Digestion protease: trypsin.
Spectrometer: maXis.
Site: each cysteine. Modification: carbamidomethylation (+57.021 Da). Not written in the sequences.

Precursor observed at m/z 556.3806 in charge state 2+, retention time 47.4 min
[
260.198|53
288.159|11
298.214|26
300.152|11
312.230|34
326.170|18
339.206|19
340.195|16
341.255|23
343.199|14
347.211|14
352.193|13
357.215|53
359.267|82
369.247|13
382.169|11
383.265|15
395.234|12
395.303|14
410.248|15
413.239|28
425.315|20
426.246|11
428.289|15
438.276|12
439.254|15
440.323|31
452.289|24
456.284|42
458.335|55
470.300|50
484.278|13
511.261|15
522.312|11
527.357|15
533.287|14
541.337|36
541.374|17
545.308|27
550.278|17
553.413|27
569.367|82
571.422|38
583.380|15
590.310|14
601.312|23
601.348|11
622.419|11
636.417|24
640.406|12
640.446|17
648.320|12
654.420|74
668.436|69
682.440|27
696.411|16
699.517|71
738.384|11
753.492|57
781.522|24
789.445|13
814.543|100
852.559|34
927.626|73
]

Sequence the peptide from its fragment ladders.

The neutral mass of the precursor (m/z 556.3806, 2+) is 1110.747 Da.

y fragments, read from the C-terminus, starting with one water and one proton (19.018):
y2 260.198: +241.180 = a mass that would fit K + L/I
y3 359.267: +99.069 = V
y4 458.335: +99.068 = V
y5 571.422: +113.087 = L/I
y6 699.517: +128.095 = K
y7 814.543: +115.026 = D
y8 927.626: +113.083 = L/I
Subtracting the last y ion from MH+: 184.13 = a mass that would fit A + L/I

b ladder as read from the N-terminus, with a proton (1.007) as the base:
b(n) 298.214: +297.207 = an open gap
b(n) 413.239: +115.025 = D
b(n) 541.337: +128.098 = K
b(n) 654.420: +113.083 = L/I
b(n) 753.492: +99.072 = V
b(n) 852.559: +99.067 = V
What remains between the final b ion and the whole peptide (MH+, less water)? 241.18 = a mass that would fit K + L/I

These steps get as far as [184.13]LDKLVV[241.180], leaving the gaps open. L is written for L/I.

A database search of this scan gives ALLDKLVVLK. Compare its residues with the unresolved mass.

AL weighs 184.121, for the gap of 184.13.
LK weighs 241.179, for the gap of 241.180.
Its calculated mass is 1110.738 Da, and the precursor gives 1110.747.

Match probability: 99%
Fragment matches: {"260.198": "y2", "298.214": "b3", "312.230": "internal LVV", "341.255": "y3-H2O", "357.215": "internal LDK", "359.267": "y3", "395.234": "b4-H2O", "413.239": "b4", "425.315": "internal LVVL", "440.323": "y4-H2O", "456.284": "internal DKLV", "458.335": "y4", "470.300": "internal LLDK", "541.337": "b5", "571.422": "y5", "636.417": "b6-H2O", "654.420": "b6", "699.517": "y6", "753.492": "b7", "814.543": "y7", "852.559": "b8", "927.626": "y8"}